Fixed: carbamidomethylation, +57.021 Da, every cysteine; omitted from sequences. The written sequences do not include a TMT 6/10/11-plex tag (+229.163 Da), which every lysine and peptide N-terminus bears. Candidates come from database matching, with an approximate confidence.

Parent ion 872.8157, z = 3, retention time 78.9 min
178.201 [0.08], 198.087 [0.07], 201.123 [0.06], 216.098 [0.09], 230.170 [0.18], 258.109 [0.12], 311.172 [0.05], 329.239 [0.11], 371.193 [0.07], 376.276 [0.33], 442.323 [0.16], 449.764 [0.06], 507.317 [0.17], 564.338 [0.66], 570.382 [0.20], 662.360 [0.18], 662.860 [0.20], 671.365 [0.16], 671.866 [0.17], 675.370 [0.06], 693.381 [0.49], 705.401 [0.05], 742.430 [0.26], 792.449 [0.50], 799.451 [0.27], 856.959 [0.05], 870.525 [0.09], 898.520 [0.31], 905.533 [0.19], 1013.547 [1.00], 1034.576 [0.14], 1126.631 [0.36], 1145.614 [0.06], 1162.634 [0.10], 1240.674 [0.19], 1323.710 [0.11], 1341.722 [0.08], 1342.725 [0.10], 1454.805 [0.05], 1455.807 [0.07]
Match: VIQGDGVDINTLQEIVEGMK
Conf.: 99%
Close rivals: none
Modifications: only the fixed ones
Theoretical neutral mass: 2615.4246 Da
Bond coverage: 18 of 19
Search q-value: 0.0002
Measured neutral mass: 2615.425 Da
Residues the ladder does not order: G4-D5
Ion assignments: 376.276 y1 | 507.317 y2 | 564.338 y3 | 693.381 y4 | 792.449 y5 | 905.533 y6 | 1034.576 y7 | 1162.634 y8 | 329.239 b1 | 442.323 b2 | 570.382 b3 | 742.430 b5 | 799.451 b6 | 898.520 b7 | 1013.547 b8 | 1126.631 b9 | 1240.674 b10 | 1341.722 b11 | 1454.805 b12 | 675.370 y4-H2O | 1145.614 y8-NH3 | 1323.710 b11-H2O | 870.525 a7 | 198.087 internal NT-H2O | 216.098 internal NT | 258.109 internal QE | 371.193 internal LQE | 230.170 tag ion | 1342.725 b11 13C | 1455.807 b12 13C

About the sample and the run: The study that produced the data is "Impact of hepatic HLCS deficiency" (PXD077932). Origin (species): Mus musculus. Sample conditions: run type: fraction series; material: liver; genotype: Hlcs floxed; time: 24 h fasted; tmt mix: eGFP-injected control and iCre-injected Hlcs liver knockout; fraction: 7. Digested with trypsin. Instrument: Orbitrap Fusion Lumos, HCD.